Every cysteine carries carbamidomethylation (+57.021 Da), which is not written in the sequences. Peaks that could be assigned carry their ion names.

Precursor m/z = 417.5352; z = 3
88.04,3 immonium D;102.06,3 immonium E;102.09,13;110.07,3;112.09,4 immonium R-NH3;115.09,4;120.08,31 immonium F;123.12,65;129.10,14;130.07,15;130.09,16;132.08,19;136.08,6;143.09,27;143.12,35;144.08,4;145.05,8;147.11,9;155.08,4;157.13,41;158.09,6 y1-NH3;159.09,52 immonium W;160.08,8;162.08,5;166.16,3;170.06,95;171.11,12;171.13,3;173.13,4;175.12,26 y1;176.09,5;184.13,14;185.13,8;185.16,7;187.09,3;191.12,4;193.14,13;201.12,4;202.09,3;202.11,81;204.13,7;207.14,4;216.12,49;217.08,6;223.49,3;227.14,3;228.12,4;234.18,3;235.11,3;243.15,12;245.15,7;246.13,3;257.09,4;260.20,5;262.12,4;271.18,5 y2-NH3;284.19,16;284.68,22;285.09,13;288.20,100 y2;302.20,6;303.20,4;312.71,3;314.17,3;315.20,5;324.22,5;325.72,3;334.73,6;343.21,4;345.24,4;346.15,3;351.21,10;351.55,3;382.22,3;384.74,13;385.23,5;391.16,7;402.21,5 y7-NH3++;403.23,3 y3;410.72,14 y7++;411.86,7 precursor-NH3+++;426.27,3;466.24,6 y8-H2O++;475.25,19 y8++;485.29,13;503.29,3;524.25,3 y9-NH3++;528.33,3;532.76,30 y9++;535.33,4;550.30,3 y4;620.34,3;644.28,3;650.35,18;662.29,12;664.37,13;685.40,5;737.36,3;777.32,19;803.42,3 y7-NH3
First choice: WDEGGRFDLR (0.99)
Modified residues: none
Formula: C55H79N17O17
Theoretical neutral mass: 1249.5840 Da
Precursor error: -0.2 ppm
Source protein: Uncharacterized protein (Esi_0228_0036, D7FS75)
Protein positions: 160-169
Taxon: Ectocarpus siliculosus
Neutral mass: 1249.584 Da

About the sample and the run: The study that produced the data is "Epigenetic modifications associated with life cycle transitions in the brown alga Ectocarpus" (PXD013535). The material is from Ectocarpus siliculosus. The study surveys histone post-translational modifications in the brown alga Ectocarpus by mass spectrometry of gel-purified histones. It combines this census with ChIP-seq and RNA-seq of sporophyte and gametophyte generations to relate histone marks to generation-biased gene expression. The deposited runs are identification runs. Experimental condition: strain: Ec32; material: histones from isolated nuclei; extract: acid-extracted histones, SDS-PAGE gel band, protease digest. Proteolysis was carried out with trypsin. Mass spectrometer: Q Exactive HF-X. Fragmentation method: HCD.